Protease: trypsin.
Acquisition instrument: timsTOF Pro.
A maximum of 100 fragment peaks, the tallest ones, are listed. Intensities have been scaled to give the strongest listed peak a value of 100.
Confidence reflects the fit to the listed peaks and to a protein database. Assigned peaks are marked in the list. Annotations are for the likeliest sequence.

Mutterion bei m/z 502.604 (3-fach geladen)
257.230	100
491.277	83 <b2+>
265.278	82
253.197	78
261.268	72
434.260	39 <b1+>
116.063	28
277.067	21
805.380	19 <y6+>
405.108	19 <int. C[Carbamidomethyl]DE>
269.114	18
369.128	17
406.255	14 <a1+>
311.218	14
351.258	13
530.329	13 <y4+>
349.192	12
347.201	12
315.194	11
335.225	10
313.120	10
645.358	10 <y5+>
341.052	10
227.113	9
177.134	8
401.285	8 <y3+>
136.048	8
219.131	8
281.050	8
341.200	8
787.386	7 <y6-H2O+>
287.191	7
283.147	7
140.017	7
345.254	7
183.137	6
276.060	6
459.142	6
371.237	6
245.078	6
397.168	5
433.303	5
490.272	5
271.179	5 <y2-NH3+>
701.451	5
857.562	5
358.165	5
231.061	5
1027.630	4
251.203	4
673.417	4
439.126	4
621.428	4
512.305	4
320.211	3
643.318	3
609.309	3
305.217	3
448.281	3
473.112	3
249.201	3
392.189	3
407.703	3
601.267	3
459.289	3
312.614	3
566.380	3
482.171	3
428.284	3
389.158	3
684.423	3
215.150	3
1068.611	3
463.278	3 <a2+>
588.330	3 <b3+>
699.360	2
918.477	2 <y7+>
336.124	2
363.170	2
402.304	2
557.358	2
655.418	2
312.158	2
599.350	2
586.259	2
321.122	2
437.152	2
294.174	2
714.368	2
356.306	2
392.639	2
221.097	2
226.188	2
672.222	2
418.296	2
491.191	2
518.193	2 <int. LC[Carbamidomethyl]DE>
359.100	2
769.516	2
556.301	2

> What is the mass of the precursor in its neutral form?
A neutral mass of 1504.790 Da follows from (m/z − 1.00728) × 3.

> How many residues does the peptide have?
10 amino acid residues.

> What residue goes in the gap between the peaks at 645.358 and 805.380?
A residue mass of 160.031, that of cysteine (C) with carbamidomethylation, matches the observed gap of 160.022.

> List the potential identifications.
1. [TMTpro]-EGPLC[Carbamidomethyl]DELIR 99%

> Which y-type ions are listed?
y3, y4, y5, y6 and y7.